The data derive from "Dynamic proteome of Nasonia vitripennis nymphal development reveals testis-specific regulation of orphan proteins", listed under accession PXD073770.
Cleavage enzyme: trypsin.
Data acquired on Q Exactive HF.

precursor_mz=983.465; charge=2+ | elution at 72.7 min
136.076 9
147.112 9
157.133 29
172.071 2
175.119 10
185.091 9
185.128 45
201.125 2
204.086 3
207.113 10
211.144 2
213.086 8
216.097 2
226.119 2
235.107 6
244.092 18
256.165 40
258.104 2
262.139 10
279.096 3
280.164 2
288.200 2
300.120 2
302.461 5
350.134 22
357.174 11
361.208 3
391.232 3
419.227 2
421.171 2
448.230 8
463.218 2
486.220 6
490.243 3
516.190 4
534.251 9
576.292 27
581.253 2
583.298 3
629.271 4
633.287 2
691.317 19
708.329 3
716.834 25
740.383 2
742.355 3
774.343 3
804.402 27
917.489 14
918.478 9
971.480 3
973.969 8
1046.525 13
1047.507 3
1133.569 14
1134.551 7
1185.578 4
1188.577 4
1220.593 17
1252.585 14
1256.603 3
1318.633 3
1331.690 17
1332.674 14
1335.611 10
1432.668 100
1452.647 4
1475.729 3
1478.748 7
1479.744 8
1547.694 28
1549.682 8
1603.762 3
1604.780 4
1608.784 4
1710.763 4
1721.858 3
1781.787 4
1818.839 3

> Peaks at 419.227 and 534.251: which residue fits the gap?
The interval measures 115.024 and matches aspartate (D), residue mass 115.027.

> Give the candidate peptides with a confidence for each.
AIAYDPDSSEILDQC[Carbamidomethyl]LR
Confidence: near certain, 99%

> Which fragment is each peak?
1432.668 = y12, 185.128 = b2, 256.165 = b3, 157.133 = a2, 1547.694 = y13, 804.402 = y6, 576.292 = y4, 716.834 = y12(2+), 350.134 = AYD internal, 691.317 = y5, 244.092 = DQ internal, 1220.593 = y10, 917.489 = y7, 1133.569 = y9, 1046.525 = y8, 357.174 = LDQ internal, 1335.611 = y11, 175.119 = y1, 207.113 = AY-CO internal, 136.076 = imm Y, 534.251 = b5, 185.091 = DP-CO internal, 448.230 = y3, 213.086 = DP internal, 235.107 = AY internal, 1710.763 = y14, 629.271 = PDSSEI internal, 1781.787 = y15, 516.190 = PDSSE internal, 391.232 = a4, 708.329 = y12-NH3(2+), 774.343 = y13(2+), 279.096 = YD internal, 300.120 = PDS internal, 288.200 = y2, 463.218 = IAYD internal, 419.227 = b4, 216.097 = DQ-CO internal